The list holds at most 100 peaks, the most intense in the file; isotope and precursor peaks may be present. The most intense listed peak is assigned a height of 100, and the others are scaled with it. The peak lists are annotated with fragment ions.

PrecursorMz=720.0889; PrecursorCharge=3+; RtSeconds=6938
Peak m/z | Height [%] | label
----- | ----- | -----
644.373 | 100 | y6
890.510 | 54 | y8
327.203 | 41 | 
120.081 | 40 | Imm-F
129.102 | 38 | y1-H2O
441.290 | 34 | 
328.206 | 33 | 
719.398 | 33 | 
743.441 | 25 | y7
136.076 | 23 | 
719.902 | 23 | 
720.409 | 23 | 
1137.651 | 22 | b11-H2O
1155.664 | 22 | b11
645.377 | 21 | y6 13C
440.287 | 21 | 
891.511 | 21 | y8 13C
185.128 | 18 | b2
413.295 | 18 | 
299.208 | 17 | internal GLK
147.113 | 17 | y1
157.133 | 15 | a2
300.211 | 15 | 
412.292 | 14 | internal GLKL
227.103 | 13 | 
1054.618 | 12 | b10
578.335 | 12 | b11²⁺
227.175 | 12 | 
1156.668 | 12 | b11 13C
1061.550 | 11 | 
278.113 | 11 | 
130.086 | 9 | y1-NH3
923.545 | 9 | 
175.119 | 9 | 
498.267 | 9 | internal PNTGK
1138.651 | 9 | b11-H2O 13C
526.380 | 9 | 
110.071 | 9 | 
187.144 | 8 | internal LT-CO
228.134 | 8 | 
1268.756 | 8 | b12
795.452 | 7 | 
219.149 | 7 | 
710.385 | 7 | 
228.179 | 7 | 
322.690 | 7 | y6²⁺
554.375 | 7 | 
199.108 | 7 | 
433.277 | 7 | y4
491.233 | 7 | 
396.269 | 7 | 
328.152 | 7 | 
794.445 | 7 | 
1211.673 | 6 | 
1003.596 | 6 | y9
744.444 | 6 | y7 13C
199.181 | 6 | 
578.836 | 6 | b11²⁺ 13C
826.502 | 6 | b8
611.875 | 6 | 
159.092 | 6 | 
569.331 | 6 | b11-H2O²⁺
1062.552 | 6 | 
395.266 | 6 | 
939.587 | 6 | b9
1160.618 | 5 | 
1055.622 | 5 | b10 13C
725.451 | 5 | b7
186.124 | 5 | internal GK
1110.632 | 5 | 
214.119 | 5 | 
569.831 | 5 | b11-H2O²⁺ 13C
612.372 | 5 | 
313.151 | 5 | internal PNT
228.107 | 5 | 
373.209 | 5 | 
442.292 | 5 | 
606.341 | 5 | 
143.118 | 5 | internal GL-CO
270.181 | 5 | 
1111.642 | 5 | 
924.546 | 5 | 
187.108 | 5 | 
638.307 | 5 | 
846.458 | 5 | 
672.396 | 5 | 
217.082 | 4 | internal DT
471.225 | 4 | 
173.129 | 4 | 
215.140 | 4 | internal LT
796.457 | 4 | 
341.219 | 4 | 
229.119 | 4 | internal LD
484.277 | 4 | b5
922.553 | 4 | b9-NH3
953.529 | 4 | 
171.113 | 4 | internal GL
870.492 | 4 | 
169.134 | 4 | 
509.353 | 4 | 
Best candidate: LAEGLKLTLDTIFVPNTGKK
Est. probability: 0.99
Modifications: none
Cleavages seen: 12 of 19
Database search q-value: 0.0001

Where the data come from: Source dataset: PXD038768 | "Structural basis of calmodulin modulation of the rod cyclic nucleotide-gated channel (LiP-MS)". Derived from Bos taurus. Sample conditions: material: rod outer segment membranes. The peptides come from proteins digested with trypsin. Spectra were recorded on Orbitrap Exploris 480 using HCD fragmentation.